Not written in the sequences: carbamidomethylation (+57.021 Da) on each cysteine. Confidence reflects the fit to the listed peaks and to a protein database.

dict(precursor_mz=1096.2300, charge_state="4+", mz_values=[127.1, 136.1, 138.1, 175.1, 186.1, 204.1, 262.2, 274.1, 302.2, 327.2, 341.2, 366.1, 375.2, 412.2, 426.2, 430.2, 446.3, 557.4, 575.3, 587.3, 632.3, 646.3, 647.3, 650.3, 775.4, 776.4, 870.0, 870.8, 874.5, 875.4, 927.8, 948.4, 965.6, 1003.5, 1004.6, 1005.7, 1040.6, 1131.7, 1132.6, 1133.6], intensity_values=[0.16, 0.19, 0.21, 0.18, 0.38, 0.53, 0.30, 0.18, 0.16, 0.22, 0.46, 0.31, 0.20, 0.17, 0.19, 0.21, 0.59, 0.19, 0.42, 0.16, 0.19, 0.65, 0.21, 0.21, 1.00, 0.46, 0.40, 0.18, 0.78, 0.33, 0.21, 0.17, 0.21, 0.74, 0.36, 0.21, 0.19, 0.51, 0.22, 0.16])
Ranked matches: no confident match

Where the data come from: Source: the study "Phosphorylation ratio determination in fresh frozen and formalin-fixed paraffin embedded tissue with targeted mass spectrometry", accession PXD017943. Species of origin: Homo sapiens. Sample details: material: fresh frozen brain tissue; clinical group: normal brain. Instrument: Orbitrap Fusion Lumos. Fragment masses are of low resolution, good to about 0.5 m/z.